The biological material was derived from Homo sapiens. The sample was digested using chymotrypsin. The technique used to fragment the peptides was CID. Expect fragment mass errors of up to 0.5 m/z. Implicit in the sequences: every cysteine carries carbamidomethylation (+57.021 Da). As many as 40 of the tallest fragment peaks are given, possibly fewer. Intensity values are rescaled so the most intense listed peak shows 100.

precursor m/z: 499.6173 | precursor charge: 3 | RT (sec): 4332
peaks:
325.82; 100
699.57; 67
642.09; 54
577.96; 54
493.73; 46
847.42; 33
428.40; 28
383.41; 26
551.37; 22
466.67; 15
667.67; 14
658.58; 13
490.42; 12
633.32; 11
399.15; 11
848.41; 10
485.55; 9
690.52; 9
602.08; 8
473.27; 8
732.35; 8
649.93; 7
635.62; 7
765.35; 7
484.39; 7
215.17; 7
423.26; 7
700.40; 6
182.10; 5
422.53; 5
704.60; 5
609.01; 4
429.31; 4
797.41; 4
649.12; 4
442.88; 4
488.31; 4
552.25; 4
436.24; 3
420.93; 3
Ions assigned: y5²⁺ (325.82), y11²⁺ (699.57), y10²⁺ (642.09), y9²⁺ (577.96), precursor-H2O³⁺ (493.73), b7 (847.42), y10³⁺ (428.40), y6²⁺ (383.41), y4 (551.37), y11³⁺ (466.67), b11²⁺ (658.58), b4 (490.42), b7 isotope (848.41), y11-H2O²⁺ (690.52), b10²⁺ (602.08), b4-NH3 (473.27), b6 (732.35), y6 (765.35), b2 (215.17), y3 (423.26), y1 (182.10), y4 isotope (552.25)
Peptide candidates:
* VDKFLEDVKKLY	99%
Formula: C71H113N15O20
Explained intensity: 83%
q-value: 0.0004
Protein: Alpha-1-antitrypsin (SERPINA1, P01009)
Protein positions: 151-162
Protein's organism: Homo sapiens
Precursor neutral mass: 1495.830 Da